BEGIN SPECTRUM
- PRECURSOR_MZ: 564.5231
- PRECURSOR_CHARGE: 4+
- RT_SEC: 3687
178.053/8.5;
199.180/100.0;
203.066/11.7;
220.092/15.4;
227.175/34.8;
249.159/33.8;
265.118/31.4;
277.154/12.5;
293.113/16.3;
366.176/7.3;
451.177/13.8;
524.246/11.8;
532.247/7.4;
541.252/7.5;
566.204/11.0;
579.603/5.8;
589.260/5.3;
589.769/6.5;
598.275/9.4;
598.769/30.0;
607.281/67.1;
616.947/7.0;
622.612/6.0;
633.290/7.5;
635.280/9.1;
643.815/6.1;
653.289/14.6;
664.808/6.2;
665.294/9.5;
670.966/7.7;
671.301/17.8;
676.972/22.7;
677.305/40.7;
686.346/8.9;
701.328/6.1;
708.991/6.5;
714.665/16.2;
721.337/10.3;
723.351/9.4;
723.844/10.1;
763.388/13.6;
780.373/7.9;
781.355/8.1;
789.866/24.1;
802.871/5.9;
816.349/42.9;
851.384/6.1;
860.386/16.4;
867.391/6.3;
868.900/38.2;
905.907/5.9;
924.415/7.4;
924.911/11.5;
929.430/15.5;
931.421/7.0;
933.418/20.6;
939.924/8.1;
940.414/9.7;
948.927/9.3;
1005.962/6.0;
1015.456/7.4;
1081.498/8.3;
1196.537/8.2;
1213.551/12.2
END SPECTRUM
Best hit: ILYEGTHLDPERKHN[+0.9840]GSSSN
Probability: 95%
Competing matches: n/a
Mods: deamidation on N15 | Molecular formula: C95H147N29O35 | Explained intensity: 67% | Cleavages seen: 10 of 19 | From protein: Cytochrome c oxidase assembly protein COX20, mitochondrial (COX20, Q5RI15) | Protein positions: 99-118 | Organism: Homo sapiens | Precursor neutral mass: 2254.063 Da | Residues whose order the peaks leave open: G5-T6, L8-D9, P10-H14, G16-S18, S19-N20
Annotated peaks: a_2 at 199.180; y_2-NH3 at 203.066; y_2 at 220.092; b_2 at 227.175; int LY-CO at 249.159; int YE-CO at 265.118; int LY at 277.154; int YE at 293.113; int HLD at 366.176; y_5 at 451.177; y_6 at 566.204; y_16+++ at 579.603; y_11-H2O++ at 598.275; y_11-NH3++ at 598.769; y_11++ at 607.281; y_17+++ at 622.612; y_18+++ at 676.972; y_18+++ iso1 at 677.305; y_19+++ at 714.665; y_13++ at 721.337; int PERKHN[+0.9840] at 763.388; y_14-NH3++ at 781.355; y_14++ at 789.866; y_16-NH3++ at 860.386; y_16++ at 868.900; y_17-H2O++ at 924.415; y_17-NH3++ at 924.911; y_17++ at 933.418; y_11-NH3 at 1196.537; y_11 at 1213.551

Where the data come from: The study covers Homo sapiens and Mus musculus. For digestion, trypsin was used. The mass spectrometer used for acquisition was Q Exactive.